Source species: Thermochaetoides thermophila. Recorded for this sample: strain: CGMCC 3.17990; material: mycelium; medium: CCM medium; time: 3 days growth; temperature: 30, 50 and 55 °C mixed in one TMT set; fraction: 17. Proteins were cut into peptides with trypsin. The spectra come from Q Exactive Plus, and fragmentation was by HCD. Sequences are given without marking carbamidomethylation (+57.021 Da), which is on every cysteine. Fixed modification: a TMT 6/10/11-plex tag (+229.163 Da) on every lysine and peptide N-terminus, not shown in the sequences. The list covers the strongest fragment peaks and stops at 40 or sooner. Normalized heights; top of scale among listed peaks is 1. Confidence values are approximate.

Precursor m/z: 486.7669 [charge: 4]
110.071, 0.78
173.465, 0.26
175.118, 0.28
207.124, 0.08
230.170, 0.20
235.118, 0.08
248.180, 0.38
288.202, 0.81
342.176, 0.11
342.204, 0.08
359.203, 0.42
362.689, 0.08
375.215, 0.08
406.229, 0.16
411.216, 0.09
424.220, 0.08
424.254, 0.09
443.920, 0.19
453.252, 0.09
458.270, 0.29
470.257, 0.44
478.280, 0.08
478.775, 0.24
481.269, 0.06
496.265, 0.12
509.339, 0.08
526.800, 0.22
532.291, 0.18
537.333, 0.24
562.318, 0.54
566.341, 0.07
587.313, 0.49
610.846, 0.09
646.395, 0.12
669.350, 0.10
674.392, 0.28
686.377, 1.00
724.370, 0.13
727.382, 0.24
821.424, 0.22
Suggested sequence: HGLHHQLAPHEVPSR - 0.99
Mass error: -2.9 ppm | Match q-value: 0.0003 | Organism: Chaetomium thermophilum | Order taken from the database: H1-G2, P13-S14
Peak identities:
ion	m/z
Imm-H	110.071
y1	175.118
int(PH-28)	207.124
tag ion	230.170
int(PH)	235.118
y3-17	342.176
y3	359.203
y6^2+	362.689
b8^3+	375.215
b5^2+	406.229
y7^2+	411.216
b2	424.254
b10^3+	453.252
y4	458.270
b6^2+	470.257
b11^3+	496.265
a3	509.339
b7^2+	526.800
b3	537.333
b8^2+	562.318
y5	587.313
b9^2+	610.846
a4	646.395
b4	674.392
y6	724.370
y7	821.424